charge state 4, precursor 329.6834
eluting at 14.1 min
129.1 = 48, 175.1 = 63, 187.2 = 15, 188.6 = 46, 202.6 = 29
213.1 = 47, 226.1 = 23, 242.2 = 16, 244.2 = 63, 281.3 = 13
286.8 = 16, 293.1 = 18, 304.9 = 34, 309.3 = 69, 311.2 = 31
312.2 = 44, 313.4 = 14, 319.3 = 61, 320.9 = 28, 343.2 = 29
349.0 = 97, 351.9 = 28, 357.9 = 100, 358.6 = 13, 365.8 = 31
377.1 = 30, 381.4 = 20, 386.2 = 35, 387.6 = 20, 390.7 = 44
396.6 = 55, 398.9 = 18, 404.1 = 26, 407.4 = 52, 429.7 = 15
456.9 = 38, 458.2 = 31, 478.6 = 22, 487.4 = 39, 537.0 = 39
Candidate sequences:
* HEHVNLKDVPK 0.99
PTMs: none; Precursor error: +0.0 ppm; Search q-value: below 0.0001; From protein: Penicillin binding protein 2 (pbpB, A0A0H3KCS5); Organism: Staphylococcus aureus; Measured neutral mass: 1314.704 Da; Residues whose order the peaks leave open: H1-H3, P10-K11
Assignments:
309.3 b5++
244.2 y2
407.4 y7++
129.1 y1-H2O
487.4 b8++
537.0 b9++
456.9 y8++
458.2 y4
365.8 b6++
343.2 y3
202.6 b3++
404.1 b3
226.1 y2-H2O
429.7 b7++

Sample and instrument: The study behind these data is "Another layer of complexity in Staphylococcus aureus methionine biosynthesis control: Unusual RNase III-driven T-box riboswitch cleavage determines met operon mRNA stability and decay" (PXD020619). Material from Staphylococcus aureus subsp. aureus str. Newman was analysed. Sample conditions: strain: Newman; material: cells; medium: chemically defined medium without methionine; treatment: methionine addition after methionine deprivation; dose: 10 mM methionine; time: 240 min after methionine addition; method: Orbitrap Elite, label-free. Proteins were proteolysed with trypsin. MS2 fragmentation method: CID. Fragment m/z values are accurate only to about 0.5.